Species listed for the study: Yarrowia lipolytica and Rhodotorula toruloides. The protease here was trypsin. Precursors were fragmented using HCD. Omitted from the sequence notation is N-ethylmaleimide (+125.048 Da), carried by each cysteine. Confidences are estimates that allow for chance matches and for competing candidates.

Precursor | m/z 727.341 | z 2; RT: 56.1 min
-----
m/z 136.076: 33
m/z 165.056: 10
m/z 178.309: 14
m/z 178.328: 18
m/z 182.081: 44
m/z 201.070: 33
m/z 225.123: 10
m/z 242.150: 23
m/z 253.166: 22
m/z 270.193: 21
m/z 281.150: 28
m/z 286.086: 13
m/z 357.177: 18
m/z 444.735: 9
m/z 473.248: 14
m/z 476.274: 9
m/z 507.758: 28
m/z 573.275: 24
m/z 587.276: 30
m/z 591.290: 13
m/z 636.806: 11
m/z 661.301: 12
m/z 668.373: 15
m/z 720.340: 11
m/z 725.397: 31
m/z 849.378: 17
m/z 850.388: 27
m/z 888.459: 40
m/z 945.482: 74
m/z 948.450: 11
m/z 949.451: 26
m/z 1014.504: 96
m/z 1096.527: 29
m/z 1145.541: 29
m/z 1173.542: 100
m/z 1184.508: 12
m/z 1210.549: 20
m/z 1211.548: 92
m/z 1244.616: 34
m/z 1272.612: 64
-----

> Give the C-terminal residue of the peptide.
Tyrosine (Y).

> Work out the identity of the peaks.
y1 +Y (182.081), y2 +V (281.150), y10 (1184.508), b2 +IR (270.193), b6 (668.373), b7 +G (725.397), b8 +Y (888.459), b8^2 (444.735), b9 +G (945.482), b9^2 (473.248), b10 +C (1173.542), b10^2 (587.276), b11 +V (1272.612), b11^2 (636.806), b2-NH3 (253.166), a10 (1145.541), a11 (1244.616), internal-GC (286.086), Y immonium (136.076)

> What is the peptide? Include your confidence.
1. IRPEATGYGCVY: confident

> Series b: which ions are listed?
b2, b6, b7, b8, b9, b10 and b11.

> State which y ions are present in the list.
y1, y2 and y10.

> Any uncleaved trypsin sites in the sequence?
Zero.

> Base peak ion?
m/z: 1173.542 | Ion: b10 | Description: the first 10 residues (IRPEATGYGC), charge 1+